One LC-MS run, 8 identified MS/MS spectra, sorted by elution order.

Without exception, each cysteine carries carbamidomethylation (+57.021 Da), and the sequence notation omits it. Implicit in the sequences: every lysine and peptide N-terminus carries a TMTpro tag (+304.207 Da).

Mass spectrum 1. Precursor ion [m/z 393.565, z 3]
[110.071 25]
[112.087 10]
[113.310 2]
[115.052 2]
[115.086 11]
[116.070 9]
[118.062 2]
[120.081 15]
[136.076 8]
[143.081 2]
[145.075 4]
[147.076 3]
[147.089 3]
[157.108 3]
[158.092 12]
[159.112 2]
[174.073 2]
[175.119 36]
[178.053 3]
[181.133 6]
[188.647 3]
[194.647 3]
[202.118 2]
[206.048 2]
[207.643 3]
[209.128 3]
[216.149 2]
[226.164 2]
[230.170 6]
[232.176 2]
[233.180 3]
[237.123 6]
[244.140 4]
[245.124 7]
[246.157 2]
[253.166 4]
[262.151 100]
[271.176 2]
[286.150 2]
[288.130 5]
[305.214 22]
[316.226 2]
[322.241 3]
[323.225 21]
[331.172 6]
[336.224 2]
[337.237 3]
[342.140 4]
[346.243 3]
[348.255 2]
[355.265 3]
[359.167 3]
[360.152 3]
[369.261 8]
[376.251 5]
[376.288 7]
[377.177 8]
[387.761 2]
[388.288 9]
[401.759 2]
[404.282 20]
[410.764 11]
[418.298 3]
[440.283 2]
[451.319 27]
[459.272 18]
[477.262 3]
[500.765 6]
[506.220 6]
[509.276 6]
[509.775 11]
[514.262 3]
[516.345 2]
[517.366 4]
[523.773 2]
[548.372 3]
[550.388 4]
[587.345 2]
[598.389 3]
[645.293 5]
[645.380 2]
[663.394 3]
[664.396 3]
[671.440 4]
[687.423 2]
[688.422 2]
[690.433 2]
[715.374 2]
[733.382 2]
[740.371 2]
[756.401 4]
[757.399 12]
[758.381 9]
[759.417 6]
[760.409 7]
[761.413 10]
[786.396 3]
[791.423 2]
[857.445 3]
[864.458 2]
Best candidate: VLREDSR
How sure: high, 99%
PTMs: only the fixed ones
Formula: C43[13C]7H88N14[15N]2O16
Explained intensity: 45%
Bonds covered: 6 of 6
Neutral mass: 1177.673 Da
Stretches of unproven order: none
What each peak is: {"175.119": "y1", "262.151": "y2", "377.177": "y3", "506.220": "y4", "404.282": "b1", "517.366": "b2", "337.237": "b3++", "401.759": "b4++", "459.272": "b5++", "157.108": "y1-H2O", "158.092": "y1-NH3", "244.140": "y2-H2O", "245.124": "y2-NH3", "359.167": "y3-H2O", "360.152": "y3-NH3", "645.293": "y5-NH3", "757.399": "y6-H2O", "758.381": "y6-NH3", "376.288": "a1", "514.262": "int LRED", "112.087": "Imm-R-NH3", "305.214": "cleaved tag"}

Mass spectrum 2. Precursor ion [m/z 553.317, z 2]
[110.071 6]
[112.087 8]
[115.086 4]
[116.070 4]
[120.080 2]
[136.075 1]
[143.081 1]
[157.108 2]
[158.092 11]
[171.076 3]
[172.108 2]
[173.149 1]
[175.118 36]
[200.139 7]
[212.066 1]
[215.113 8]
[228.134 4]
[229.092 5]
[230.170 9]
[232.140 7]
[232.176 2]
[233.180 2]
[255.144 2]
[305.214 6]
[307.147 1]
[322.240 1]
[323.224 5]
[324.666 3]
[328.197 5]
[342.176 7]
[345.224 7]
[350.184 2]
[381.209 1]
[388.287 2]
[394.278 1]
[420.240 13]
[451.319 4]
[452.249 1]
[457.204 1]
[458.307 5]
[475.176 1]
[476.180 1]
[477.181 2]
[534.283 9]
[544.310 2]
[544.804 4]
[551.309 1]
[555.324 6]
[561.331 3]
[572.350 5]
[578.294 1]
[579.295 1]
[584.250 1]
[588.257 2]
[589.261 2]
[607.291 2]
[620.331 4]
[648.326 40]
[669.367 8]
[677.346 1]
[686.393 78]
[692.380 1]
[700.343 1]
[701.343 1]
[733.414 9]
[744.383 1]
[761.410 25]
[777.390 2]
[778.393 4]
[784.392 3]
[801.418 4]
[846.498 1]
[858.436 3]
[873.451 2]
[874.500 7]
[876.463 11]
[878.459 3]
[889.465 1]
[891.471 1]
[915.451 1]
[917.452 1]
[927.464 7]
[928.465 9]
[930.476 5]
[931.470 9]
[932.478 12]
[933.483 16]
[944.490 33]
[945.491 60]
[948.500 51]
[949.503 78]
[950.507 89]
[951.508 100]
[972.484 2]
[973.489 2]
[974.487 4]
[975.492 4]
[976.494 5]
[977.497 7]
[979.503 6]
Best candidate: DNNLLGR
How sure: high, 99%
PTMs: only the fixed ones
Formula: C40[13C]7H81N13[15N]2O15
Explained intensity: 33%
Bonds covered: 6 of 6
Neutral mass: 1104.619 Da
Stretches of unproven order: none
What each peak is: {"175.118": "y1", "232.140": "y2", "345.224": "y3", "458.307": "y4", "572.350": "y5", "686.393": "y6", "420.240": "b1", "534.283": "b2", "648.326": "b3", "761.410": "b4", "874.500": "b5", "157.108": "y1-H2O", "158.092": "y1-NH3", "215.113": "y2-NH3", "328.197": "y3-NH3", "555.324": "y5-NH3", "669.367": "y6-NH3", "744.383": "b4-NH3", "620.331": "a3", "733.414": "a4", "846.498": "a5", "544.310": "precursor-H2O++", "544.804": "precursor-NH3++", "342.176": "int NNL", "112.087": "Imm-R-NH3", "305.214": "cleaved tag"}

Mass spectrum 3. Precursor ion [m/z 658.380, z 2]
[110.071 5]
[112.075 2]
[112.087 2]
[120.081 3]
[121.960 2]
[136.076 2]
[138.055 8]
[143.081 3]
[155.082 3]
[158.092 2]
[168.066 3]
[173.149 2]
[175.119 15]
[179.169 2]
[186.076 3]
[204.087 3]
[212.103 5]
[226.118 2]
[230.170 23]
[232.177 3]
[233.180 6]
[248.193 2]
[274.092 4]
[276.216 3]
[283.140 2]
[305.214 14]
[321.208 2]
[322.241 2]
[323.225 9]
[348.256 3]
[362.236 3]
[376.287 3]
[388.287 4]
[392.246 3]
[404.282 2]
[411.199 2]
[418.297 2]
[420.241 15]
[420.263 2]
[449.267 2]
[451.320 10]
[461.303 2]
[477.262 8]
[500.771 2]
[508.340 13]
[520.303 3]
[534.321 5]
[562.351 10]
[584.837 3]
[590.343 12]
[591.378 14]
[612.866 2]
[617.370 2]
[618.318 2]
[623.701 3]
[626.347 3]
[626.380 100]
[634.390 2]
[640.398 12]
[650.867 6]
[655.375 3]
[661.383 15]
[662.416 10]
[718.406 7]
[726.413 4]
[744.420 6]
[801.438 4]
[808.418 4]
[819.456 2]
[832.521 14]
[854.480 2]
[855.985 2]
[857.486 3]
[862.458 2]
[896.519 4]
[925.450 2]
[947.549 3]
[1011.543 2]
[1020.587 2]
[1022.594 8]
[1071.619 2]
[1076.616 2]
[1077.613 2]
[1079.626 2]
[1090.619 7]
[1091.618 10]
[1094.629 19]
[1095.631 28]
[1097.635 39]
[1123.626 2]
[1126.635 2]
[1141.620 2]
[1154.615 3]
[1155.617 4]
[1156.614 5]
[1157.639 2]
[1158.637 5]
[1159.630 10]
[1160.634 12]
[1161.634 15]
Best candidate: DGLAM[Oxidation]GK
How sure: high, 99%
PTMs: oxidation on M5
Formula: C44[13C]14H100N10[15N]4O17S
Explained intensity: 40%
Bonds covered: 6 of 6
Neutral mass: 1314.745 Da
Stretches of unproven order: none
What each peak is: {"451.320": "y1", "508.340": "y2", "655.375": "y3", "726.413": "y4", "896.519": "y6", "420.241": "b1", "477.262": "b2", "590.343": "b3", "661.383": "b4", "808.418": "b5", "591.378": "y3-CH4SO", "662.416": "y4-CH4SO", "832.521": "y6-CH4SO", "744.420": "b5-CH4SO", "801.438": "b6-CH4SO", "392.246": "a1", "449.267": "a2", "562.351": "a3", "626.380": "precursor-CH4SO++", "305.214": "cleaved tag"}

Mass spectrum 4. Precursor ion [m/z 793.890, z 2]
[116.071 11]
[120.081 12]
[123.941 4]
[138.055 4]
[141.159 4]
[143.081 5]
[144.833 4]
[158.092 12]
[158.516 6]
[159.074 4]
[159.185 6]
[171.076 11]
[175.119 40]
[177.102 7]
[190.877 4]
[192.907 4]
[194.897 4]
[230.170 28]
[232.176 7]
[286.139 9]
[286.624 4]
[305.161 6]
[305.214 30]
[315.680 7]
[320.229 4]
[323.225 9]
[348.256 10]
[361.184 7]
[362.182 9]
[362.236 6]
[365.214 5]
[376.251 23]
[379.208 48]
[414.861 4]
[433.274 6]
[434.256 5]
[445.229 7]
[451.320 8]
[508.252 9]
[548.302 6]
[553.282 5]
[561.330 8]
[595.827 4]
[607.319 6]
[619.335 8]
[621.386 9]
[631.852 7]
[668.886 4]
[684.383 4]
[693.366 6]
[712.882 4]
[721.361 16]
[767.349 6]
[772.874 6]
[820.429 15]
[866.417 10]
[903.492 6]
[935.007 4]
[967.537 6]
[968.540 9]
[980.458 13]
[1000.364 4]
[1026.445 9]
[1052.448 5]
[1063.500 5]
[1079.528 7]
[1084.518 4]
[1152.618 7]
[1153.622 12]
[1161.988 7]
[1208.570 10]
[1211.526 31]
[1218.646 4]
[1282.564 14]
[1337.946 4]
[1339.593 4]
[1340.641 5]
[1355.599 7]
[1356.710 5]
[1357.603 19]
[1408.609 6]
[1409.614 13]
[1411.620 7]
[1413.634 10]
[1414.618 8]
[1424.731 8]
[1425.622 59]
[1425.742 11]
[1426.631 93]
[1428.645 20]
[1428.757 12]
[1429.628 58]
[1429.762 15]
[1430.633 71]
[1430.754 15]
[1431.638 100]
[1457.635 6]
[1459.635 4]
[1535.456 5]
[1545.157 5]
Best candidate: AGQCVCVEGFR
How sure: high, 99%
PTMs: only the fixed ones
Formula: C60[13C]7H108N18[15N]2O20S2
Explained intensity: 28%
Bonds covered: 9 of 10
Neutral mass: 1585.765 Da
Stretches of unproven order: G9-F10
What each peak is: {"175.119": "y1", "379.208": "y3", "508.252": "y4", "607.319": "y5", "767.349": "y6", "866.417": "y7", "1026.445": "y8", "1211.526": "y10", "376.251": "b1", "433.274": "b2", "561.330": "b3", "721.361": "b4", "820.429": "b5", "980.458": "b6", "1079.528": "b7", "1208.570": "b8", "158.092": "y1-NH3", "305.161": "y2-NH3", "362.182": "y3-NH3", "348.256": "a1", "693.366": "a4", "286.139": "int VEG", "120.081": "Imm-F", "305.214": "cleaved tag"}

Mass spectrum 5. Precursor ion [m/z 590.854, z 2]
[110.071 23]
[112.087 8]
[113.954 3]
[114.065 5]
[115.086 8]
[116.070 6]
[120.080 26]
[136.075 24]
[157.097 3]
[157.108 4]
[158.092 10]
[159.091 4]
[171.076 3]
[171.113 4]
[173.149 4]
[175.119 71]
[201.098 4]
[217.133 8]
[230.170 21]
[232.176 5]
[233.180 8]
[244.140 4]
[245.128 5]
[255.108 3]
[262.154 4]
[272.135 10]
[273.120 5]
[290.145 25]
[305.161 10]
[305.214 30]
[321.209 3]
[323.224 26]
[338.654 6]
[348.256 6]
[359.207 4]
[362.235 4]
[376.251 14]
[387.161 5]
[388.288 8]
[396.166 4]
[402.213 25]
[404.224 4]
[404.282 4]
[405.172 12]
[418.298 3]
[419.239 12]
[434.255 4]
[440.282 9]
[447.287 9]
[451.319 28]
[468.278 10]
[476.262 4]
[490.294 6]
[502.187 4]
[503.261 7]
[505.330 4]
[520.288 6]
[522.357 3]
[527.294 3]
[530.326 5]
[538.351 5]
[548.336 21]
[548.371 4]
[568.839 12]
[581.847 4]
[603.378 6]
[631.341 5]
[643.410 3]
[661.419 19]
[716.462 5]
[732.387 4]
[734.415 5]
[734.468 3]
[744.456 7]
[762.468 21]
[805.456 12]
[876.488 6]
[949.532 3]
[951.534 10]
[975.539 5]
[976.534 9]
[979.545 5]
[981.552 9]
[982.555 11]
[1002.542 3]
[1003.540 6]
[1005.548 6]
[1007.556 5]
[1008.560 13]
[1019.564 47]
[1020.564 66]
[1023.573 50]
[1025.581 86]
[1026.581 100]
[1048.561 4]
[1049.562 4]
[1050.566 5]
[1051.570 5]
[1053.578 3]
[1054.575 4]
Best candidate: AATITPFR
How sure: high, 99%
PTMs: only the fixed ones
Formula: C48[13C]7H90N12[15N]2O14
Explained intensity: 28%
Bonds covered: 6 of 7
Neutral mass: 1179.693 Da
Stretches of unproven order: P6-F7
What each peak is: {"175.119": "y1", "419.239": "y3", "520.288": "y4", "734.415": "y6", "805.456": "y7", "376.251": "b1", "447.287": "b2", "548.336": "b3", "661.419": "b4", "762.468": "b5", "157.108": "y1-H2O", "158.092": "y1-NH3", "305.161": "y2-NH3", "402.213": "y3-NH3", "503.261": "y4-NH3", "530.326": "b3-H2O", "643.410": "b4-H2O", "744.456": "b5-H2O", "348.256": "a1", "734.468": "a5", "581.847": "precursor-H2O++", "112.087": "Imm-R-NH3", "120.080": "Imm-F", "305.214": "cleaved tag"}

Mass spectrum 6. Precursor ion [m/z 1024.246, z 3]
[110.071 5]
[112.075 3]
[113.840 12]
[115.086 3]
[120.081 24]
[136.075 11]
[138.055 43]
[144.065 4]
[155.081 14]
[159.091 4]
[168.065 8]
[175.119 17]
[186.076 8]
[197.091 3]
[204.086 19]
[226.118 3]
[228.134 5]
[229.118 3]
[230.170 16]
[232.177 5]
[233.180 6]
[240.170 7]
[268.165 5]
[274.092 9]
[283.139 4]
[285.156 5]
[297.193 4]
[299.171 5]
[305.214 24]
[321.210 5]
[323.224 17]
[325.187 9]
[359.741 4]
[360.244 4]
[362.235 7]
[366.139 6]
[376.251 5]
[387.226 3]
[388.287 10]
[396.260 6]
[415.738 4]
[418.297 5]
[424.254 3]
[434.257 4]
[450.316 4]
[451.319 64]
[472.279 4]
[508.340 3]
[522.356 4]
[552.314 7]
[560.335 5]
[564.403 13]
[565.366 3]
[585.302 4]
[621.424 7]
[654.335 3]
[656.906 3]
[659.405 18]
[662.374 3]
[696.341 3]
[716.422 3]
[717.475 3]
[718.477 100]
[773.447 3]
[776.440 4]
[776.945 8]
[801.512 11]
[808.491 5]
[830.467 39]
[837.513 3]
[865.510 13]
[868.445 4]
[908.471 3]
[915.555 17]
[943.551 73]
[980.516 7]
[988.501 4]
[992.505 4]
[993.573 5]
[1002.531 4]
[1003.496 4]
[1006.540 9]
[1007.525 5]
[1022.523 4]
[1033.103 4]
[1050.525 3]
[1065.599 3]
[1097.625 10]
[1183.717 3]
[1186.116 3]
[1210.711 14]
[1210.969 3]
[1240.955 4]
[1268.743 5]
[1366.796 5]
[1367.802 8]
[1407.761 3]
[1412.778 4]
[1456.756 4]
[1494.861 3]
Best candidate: GPTVGGGLPGIGVQGLEGNLQM[Oxidation]PGIK
How sure: high, 99%
PTMs: oxidation on M22
Formula: C123[13C]14H230N32[15N]4O40S
Explained intensity: 54%
Bonds covered: 17 of 25
Neutral mass: 3069.716 Da
Stretches of unproven order: P2-T3, P9-G10, G12-V13, G15-L20
What each peak is: {"451.319": "y1", "564.403": "y2", "621.424": "y3", "718.477": "y4", "359.741": "y4++", "865.510": "y5", "993.573": "y6", "362.235": "b1", "560.335": "b3", "659.405": "b4", "716.422": "b5", "773.447": "b6", "830.467": "b7", "943.551": "b8", "1097.625": "b10", "1210.711": "b11", "1366.796": "b13", "1494.861": "b14", "801.512": "y5-CH4SO", "915.555": "a8", "155.081": "int PG", "228.134": "int VQ", "268.165": "int GLP", "285.156": "int GVQ", "299.171": "int QGL", "325.187": "int GGLP", "424.254": "int PGIGV", "552.314": "int PGIGVQ", "305.214": "cleaved tag", "1367.802": "b13 isotope"}

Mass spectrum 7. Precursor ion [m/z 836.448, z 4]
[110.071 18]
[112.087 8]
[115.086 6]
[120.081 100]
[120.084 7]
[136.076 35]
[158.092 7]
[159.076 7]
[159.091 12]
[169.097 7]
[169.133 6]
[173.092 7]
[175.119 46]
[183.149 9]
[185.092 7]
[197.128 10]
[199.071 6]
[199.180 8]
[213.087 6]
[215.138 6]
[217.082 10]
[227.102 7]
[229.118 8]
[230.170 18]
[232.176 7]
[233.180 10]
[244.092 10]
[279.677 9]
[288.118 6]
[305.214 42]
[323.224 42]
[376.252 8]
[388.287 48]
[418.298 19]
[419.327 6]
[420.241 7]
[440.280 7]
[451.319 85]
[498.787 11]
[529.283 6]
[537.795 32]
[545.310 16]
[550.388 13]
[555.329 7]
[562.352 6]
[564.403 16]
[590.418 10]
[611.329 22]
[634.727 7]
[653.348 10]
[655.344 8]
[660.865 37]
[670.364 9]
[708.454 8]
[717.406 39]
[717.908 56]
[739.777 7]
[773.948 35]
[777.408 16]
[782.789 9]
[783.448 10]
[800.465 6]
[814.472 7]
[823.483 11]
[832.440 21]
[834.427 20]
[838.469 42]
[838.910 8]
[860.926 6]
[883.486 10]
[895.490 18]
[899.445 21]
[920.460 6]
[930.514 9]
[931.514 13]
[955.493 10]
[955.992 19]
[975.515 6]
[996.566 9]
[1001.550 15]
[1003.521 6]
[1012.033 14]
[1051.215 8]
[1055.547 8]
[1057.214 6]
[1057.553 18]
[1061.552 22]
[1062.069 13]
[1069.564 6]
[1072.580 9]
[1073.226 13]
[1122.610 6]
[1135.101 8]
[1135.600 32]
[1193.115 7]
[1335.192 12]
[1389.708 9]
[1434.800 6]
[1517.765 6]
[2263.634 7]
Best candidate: DRVGVQDFVLLENFTSEAAFIENLRR
How sure: high, 99%
PTMs: only the fixed ones
Formula: C143[13C]7H237N39[15N]2O45
Explained intensity: 49%
Bonds covered: 13 of 25
Neutral mass: 3341.763 Da
Stretches of unproven order: R2-D7, F14-T15, S16-E17, A18-F20, I21-E22, N23-R25
What each peak is: {"175.119": "y1", "279.677": "y4++", "800.465": "y6", "545.310": "y9++", "653.348": "y11++", "777.408": "y13++", "834.427": "y14++", "955.493": "y16++", "1012.033": "y17++", "1135.101": "y19++", "420.241": "b1", "537.795": "b7++", "611.329": "b8++", "660.865": "b9++", "717.406": "b10++", "773.948": "b11++", "838.469": "b12++", "895.490": "b13++", "158.092": "y1-NH3", "670.364": "y5-NH3", "783.448": "y6-NH3", "930.514": "y7-NH3", "1001.550": "y8-NH3", "1072.580": "y9-NH3", "1389.708": "y12-NH3", "1003.521": "y17-NH3++", "814.472": "b5-NH3", "1057.553": "b7-NH3", "529.283": "b7-NH3++", "199.071": "int SE-H2O", "217.082": "int SE", "244.092": "int QD", "288.118": "int SEA", "112.087": "Imm-R-NH3", "120.081": "Imm-F", "305.214": "cleaved tag", "717.908": "b10++ isotope", "955.992": "y16++ isotope"}

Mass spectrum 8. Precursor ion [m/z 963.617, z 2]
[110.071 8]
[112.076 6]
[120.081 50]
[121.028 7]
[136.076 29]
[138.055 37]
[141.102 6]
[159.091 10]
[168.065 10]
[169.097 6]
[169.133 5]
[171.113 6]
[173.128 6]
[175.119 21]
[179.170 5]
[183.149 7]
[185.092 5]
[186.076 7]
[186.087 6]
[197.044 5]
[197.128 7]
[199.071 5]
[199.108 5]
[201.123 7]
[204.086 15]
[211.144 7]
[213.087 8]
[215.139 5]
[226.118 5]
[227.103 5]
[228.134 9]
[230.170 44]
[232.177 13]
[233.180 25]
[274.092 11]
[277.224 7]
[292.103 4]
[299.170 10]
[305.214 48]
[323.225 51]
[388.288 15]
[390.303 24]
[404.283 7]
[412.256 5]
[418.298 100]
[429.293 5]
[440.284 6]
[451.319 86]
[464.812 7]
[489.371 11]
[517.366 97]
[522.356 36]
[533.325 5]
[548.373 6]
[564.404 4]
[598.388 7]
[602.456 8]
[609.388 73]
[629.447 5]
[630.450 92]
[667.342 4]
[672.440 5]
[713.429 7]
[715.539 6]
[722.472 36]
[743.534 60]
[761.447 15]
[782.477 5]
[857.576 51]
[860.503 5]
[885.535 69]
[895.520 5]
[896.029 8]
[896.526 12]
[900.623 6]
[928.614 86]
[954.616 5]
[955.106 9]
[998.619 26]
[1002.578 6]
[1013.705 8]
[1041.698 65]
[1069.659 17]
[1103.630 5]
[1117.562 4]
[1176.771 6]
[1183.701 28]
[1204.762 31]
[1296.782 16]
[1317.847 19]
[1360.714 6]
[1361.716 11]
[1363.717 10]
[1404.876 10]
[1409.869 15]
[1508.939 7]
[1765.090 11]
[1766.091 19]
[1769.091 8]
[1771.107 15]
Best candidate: LVLLNAIYLSAK
How sure: high, 99%
PTMs: only the fixed ones
Formula: C79[13C]14H158N16[15N]4O22
Explained intensity: 66%
Bonds covered: 11 of 11
Neutral mass: 1925.219 Da
Stretches of unproven order: none
What each peak is: {"451.319": "y1", "522.356": "y2", "609.388": "y3", "722.472": "y4", "885.535": "y5", "998.619": "y6", "1069.659": "y7", "1183.701": "y8", "1296.782": "y9", "1409.869": "y10", "1508.939": "y11", "418.298": "b1", "517.366": "b2", "630.450": "b3", "743.534": "b4", "857.576": "b5", "928.614": "b6", "1041.698": "b7", "1204.762": "b8", "1317.847": "b9", "1404.876": "b10", "390.303": "a1", "489.371": "a2", "602.456": "a3", "715.539": "a4", "900.623": "a6", "1013.705": "a7", "1176.771": "a8", "954.616": "precursor-H2O++", "955.106": "precursor-NH3++", "173.128": "int LS-CO", "186.087": "int NA", "201.123": "int LS", "228.134": "int LN", "299.170": "int LNA", "412.256": "int LLNA", "440.284": "int VLLN", "136.076": "Imm-Y", "305.214": "cleaved tag"}

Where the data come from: Derived from Homo sapiens. Proteolysis: trypsin. Spectra from Orbitrap Exploris 480, fragmentation method HCD.